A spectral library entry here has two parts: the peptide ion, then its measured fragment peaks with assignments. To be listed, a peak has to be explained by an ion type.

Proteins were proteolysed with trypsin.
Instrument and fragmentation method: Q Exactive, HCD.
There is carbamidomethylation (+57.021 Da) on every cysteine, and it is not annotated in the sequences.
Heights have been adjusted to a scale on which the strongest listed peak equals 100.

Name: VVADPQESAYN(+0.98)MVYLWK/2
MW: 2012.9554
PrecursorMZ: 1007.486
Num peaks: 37
147.112 13 y1
159.091 13 immonium W
171.148 54 a2
199.143 62 b2
226.118 40 int PQ
235.143 7 int VY-28
263.138 6 int VY
270.180 12 b3
286.139 14 int VAD
333.191 40 y2
341.144 6 int DPQ
355.160 38 int PQE
385.207 26 b4
442.191 10 int PQES
446.275 24 y3
470.185 10 int DPQE
513.227 8 int PQESA
609.337 35 y4
676.289 9 int PQESAY
708.406 17 y5
739.357 13 b7
806.377 9 y13-18^2+
806.871 21 y13-17^2+
815.381 100 y13^2+
826.394 7 b8
839.445 32 y6
897.425 11 b9
954.472 48 y7
1117.534 41 y8
1188.570 27 y9
1275.603 50 y10
1386.634 6 y11-18
1404.645 34 y11
1515.671 7 y12-17
1629.756 47 y13
1744.793 7 y14
1815.816 10 y15
Conf.: 98%

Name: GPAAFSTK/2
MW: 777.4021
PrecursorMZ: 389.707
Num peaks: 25
60.045 4 immonium S
70.066 78 immonium P
74.061 7 immonium T
84.081 19 immonium K-17
120.080 11 immonium F
127.086 100 a2
129.102 27 y1-18
130.086 15 y1-17
141.101 4 int PA-28
143.081 2 int AA
147.112 38 y1
155.081 69 b2
169.097 3 int PA
226.117 20 b3
230.149 7 y2-18
240.133 3 int PAA
248.160 12 y2
269.159 4 a4
297.154 4 b4
335.190 17 y3
361.196 47 y7^2+
381.194 8 precursor-17^2+
482.259 19 y4
553.296 39 y5
624.332 59 y6
Conf.: 99%